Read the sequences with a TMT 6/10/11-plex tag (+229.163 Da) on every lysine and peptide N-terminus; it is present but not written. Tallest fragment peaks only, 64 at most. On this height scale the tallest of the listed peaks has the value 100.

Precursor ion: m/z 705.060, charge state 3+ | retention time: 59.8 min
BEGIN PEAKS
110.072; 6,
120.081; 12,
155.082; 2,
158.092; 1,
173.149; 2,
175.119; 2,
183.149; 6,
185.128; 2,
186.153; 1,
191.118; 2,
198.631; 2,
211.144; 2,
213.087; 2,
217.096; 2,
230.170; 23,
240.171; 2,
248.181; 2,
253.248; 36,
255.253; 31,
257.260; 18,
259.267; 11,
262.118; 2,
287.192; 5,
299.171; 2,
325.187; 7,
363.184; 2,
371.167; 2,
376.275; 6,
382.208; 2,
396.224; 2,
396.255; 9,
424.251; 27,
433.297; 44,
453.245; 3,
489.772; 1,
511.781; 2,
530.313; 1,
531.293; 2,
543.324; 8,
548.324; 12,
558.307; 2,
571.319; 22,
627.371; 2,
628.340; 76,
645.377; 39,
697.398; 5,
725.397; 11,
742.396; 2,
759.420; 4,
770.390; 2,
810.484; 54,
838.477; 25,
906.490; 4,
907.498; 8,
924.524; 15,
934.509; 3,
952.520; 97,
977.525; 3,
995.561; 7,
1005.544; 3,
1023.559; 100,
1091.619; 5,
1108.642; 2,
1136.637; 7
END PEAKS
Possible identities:
  GHFGPINALAFNPDGK (secure)
Mods: only the fixed ones | Elemental formula: C92[13C]8H151N23[15N]2O25 | Calculated monoisotopic mass: 2112.1522 Da | Backbone bonds with an ion: 15 of 15 | Observed mass: 2112.158 Da
Assignments: [(1023.559, "b_8+"), (952.520, "b_7+"), (628.340, "b_4+"), (810.484, "a_6+"), (433.297, "y_2+"), (645.377, "y_4+"), (424.251, "b_2+"), (838.477, "b_6+"), (230.170, "tag ion"), (571.319, "b_3+"), (924.524, "a_7+"), (548.324, "y_3+"), (120.081, "F immonium"), (725.397, "b_5+"), (396.255, "a_2+"), (543.324, "a_3+"), (325.187, "internal PIN"), (995.561, "a_8+"), (1136.637, "b_9+"), (183.149, "internal PI-CO"), (376.275, "y_1+"), (110.072, "H immonium"), (697.398, "a_5+"), (287.192, "b_1+"), (906.490, "y_6+"), (759.420, "y_5+"), (1005.544, "b_8-H2O+"), (934.509, "b_7-H2O+"), (977.525, "y_7+"), (396.224, "internal PINA"), (1108.642, "a_9+"), (742.396, "y_5-NH3+"), (382.208, "internal GPIN"), (155.082, "internal GP"), (627.371, "y_4-H2O+"), (531.293, "y_3-NH3+"), (211.144, "internal PI"), (213.087, "internal PD"), (262.118, "internal FN"), (299.171, "internal INA"), (185.128, "internal AL"), (530.313, "y_3-H2O+")]

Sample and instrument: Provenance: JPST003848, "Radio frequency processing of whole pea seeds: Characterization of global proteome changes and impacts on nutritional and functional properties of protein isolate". The sample comes from Lathyrus oleraceus subsp. oleraceus. Sample conditions: material: seed protein isolate. Proteins were proteolysed with trypsin. Data acquired on Q Exactive.